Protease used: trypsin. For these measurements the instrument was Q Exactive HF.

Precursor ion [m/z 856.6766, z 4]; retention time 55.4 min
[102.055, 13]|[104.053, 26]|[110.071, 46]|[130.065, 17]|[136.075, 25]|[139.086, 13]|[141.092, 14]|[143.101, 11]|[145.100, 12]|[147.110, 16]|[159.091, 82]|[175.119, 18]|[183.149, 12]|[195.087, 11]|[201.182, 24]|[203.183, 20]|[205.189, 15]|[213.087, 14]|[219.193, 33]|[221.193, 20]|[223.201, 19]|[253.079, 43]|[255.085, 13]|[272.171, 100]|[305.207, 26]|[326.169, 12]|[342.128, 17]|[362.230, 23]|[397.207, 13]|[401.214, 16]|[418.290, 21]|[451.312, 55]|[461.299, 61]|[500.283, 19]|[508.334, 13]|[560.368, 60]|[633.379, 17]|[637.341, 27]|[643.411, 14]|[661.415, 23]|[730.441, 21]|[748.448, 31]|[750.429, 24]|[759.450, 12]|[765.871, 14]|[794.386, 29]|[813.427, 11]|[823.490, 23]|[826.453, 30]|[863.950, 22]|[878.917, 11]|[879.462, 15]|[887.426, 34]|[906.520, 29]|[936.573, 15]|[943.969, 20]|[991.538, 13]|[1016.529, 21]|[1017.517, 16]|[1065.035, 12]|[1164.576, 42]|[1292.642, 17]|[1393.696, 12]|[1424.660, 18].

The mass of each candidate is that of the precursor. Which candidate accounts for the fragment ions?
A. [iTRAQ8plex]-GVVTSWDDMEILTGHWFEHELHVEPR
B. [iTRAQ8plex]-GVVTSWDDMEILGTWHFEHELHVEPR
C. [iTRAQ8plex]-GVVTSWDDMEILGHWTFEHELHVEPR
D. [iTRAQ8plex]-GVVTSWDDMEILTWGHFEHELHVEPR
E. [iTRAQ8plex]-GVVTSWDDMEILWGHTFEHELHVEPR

E: [iTRAQ8plex]-GVVTSWDDMEILWGHTFEHELHVEPR. Matches among the b and y ions: 19 for A, 19 for B, 20 for C, 19 for D and 22 for E.

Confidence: 99%
Peak identities: immonium E (102.055) | immonium M (104.053) | immonium H (110.071) | immonium W (159.091) | y1 (175.119) | int. GH (195.087) | y2 (272.171) | int. VEP (326.169) | b1 (362.230) | y3 (401.214) | b2 (461.299) | y4 (500.283) | b3 (560.368) | y5 (637.341) | b4-H2O (643.411) | b4 (661.415) | b5-H2O (730.441) | b5 (748.448) | y6 (750.429) | y12 2+ (765.871) | y13 2+ (794.386) | y14-NH3 2+ (878.917) | y7 (879.462) | y14 2+ (887.426) | y15 2+ (943.969) | y8 (1016.529) | y17 2+ (1065.035) | b8 (1164.576) | y10 (1292.642) | y11 (1393.696) | b10 (1424.660)